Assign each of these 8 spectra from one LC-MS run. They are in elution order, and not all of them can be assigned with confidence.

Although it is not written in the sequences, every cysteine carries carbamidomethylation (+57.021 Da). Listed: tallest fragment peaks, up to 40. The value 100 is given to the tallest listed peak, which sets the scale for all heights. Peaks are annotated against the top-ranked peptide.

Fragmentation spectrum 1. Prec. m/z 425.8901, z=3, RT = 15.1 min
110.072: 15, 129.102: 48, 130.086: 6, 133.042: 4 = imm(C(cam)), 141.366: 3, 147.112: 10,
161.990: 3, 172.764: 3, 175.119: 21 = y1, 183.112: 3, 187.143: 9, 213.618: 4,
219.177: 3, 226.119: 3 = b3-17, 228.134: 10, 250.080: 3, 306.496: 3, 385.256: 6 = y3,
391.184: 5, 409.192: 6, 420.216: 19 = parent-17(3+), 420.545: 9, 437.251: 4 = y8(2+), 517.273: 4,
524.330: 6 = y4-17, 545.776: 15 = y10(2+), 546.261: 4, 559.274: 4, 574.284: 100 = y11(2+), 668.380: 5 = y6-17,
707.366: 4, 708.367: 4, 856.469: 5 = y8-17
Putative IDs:
- KGGCTSGSRPLR, probability 0.98

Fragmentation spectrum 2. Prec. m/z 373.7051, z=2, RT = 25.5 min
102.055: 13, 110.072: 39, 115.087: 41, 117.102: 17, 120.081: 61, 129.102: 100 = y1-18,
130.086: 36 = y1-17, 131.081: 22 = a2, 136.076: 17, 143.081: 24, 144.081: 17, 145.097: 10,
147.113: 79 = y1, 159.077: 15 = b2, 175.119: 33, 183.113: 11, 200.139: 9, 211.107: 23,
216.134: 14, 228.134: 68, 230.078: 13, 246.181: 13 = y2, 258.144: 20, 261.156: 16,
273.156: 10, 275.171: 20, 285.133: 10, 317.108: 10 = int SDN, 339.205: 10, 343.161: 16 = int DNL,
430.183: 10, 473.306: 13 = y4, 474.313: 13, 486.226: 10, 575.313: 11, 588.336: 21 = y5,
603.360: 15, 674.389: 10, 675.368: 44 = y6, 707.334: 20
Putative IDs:
- ASDNLVK, probability 0.90

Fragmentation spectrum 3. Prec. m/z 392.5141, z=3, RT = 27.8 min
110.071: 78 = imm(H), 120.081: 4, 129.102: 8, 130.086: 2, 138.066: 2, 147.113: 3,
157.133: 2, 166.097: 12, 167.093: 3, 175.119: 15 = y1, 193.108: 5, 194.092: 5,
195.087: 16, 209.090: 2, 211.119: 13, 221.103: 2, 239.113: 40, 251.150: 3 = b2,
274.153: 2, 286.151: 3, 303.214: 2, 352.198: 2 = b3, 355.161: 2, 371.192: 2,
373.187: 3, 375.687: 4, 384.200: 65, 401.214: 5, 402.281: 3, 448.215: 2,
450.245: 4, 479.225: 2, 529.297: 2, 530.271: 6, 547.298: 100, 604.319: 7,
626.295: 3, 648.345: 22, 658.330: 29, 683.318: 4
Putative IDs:
- HLTM(ox)QNEMR, probability 0.60
- HLTMQNEM(ox)R, probability 0.15
Too few site-determining ions to place the modification firmly.

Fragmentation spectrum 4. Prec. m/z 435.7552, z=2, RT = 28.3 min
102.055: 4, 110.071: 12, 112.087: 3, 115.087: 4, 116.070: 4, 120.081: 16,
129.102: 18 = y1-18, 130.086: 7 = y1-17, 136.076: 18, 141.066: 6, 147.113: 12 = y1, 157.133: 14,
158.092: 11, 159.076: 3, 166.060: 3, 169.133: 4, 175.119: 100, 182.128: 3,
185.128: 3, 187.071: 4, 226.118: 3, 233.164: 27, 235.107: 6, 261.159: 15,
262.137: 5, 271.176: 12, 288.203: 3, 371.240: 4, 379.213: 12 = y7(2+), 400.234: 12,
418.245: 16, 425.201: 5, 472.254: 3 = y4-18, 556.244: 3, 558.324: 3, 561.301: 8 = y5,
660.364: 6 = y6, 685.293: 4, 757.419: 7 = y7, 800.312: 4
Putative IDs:
- LPVAQSQK, probability 0.90

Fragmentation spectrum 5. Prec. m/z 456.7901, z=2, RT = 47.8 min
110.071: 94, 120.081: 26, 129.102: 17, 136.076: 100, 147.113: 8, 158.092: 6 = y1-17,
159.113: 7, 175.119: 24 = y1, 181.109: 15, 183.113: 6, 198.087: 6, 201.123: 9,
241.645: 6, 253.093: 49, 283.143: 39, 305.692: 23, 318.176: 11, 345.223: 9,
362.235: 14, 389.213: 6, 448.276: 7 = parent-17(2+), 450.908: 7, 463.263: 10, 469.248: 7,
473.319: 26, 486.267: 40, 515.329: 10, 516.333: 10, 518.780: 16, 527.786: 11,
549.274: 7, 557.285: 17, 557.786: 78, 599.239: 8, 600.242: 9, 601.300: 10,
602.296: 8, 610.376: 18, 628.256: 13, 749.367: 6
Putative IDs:
- RLLGANIR, probability 0.35

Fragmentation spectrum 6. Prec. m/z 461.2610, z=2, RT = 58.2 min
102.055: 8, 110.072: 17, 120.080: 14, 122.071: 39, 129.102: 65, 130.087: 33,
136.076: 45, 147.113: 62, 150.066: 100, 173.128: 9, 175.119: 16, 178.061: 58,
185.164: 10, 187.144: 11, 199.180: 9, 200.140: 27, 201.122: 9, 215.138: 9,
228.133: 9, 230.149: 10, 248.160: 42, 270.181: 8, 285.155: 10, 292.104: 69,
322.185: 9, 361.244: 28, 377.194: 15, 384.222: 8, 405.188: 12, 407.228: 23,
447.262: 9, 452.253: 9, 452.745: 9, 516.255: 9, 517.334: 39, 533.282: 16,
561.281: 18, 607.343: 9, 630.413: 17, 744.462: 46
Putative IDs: not identified

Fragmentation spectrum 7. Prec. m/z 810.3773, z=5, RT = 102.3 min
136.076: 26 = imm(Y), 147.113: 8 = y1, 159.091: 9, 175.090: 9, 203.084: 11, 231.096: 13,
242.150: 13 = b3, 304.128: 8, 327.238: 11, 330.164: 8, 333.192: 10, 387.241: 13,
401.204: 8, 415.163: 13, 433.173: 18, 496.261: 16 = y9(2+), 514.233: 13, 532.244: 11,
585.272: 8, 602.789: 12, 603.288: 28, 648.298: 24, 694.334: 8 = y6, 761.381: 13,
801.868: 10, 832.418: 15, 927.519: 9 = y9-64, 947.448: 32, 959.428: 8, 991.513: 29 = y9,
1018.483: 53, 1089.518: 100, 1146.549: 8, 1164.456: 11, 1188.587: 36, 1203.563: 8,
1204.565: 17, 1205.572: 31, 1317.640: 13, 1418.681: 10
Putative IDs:
- LAGIVLPNDGHCHIGTDNHYSASTTM(ox)DYPSLGLM(ox)TEK, probability 0.60

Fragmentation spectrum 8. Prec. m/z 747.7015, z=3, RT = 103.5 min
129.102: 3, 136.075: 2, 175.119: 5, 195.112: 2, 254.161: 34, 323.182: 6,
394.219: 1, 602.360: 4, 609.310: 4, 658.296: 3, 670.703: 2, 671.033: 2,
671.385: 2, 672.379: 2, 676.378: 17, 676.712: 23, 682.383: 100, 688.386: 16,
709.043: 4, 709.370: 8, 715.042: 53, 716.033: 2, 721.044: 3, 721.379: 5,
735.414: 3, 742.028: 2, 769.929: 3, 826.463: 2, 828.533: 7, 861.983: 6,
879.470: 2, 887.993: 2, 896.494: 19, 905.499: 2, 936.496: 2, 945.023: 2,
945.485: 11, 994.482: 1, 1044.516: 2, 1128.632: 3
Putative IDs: none found

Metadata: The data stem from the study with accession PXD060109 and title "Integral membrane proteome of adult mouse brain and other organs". Sample origin: Mus musculus. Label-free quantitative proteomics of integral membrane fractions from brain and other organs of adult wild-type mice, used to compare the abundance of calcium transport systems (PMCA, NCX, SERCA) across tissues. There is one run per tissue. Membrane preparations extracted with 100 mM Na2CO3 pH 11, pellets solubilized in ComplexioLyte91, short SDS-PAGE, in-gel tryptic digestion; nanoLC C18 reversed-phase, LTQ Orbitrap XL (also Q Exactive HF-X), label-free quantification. Sample details: genotype: wild type; material: spleen; extract: integral membrane fraction (carbonate-extracted); time: adult. The proteins had been digested by trypsin.